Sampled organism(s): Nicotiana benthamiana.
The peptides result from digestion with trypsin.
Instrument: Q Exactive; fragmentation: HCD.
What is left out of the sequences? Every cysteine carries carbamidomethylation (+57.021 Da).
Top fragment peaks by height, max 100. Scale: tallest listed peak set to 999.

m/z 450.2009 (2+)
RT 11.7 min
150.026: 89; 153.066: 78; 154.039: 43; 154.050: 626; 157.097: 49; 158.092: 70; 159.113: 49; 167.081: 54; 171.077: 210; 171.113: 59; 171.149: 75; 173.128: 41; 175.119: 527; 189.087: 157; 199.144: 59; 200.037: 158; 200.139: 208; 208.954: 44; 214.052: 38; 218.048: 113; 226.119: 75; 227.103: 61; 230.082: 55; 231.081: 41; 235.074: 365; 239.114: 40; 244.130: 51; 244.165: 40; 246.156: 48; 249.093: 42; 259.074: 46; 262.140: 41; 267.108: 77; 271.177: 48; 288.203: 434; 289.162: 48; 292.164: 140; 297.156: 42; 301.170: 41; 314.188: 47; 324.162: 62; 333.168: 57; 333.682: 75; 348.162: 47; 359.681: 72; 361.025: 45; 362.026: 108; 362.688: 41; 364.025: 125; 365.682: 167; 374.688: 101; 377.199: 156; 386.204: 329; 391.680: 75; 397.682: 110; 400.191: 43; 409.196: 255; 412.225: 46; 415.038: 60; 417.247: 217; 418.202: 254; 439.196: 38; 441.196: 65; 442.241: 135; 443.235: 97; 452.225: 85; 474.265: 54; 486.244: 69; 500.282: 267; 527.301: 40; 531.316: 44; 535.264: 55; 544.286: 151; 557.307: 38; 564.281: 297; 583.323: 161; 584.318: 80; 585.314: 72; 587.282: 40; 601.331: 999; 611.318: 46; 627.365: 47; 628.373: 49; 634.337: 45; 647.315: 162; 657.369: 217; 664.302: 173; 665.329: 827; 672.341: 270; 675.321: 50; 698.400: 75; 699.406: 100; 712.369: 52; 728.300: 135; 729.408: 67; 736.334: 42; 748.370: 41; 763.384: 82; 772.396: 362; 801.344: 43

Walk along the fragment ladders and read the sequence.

Precursor m/z 450.2009, charge 2+, neutral mass 898.387 Da.

y series, reading in from the C-terminus, initial value water plus a proton (19.018):
y1 175.119: +156.101 = R
y2 288.203: +113.084 = L/I
y3 417.247: +129.044 = E
y4 564.281: +147.034 = M(+15.99)
y5 665.329: +101.048 = T
From the final y ion to the full peptide (MH+): 234.07 = a gap that fits M(+15.99) + S (order open)

That gives [234.07 Da]TM[Oxidation]ELR; these steps do not settle the rest. L stands for leucine or isoleucine, which have the same mass.

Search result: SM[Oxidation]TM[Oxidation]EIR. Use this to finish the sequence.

234.07: SM[Oxidation], 234.067 by calculation
Calculated mass 898.389 Da; observed 898.387 Da.

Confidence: very strong, 99%
Peaks accounted for: 158.092 (y1-NH3), 171.077 (b2-CH4SO), 175.119 (y1), 235.074 (b2), 271.177 (y2-NH3), 288.203 (y2), 301.170 (y5-CH4SO(2+)), 324.162 (y5-H2O(2+)), 333.168 (y5(2+)), 397.682 (y6-H2O(2+)), 417.247 (y3), 418.202 (p-CH4SO(2+)), 441.196 (p-H2O(2+)), 500.282 (y4-CH4SO), 564.281 (y4), 601.331 (y5-CH4SO), 647.315 (y5-H2O), 665.329 (y5), 748.370 (y6-CH4SO)
Likely interfering peptide: KDITGNPR/2 at m/z 450.75, with 244.130 (b2), 443.235 (y4), 544.286 (y5), 657.369 (y6), 772.396 (y7)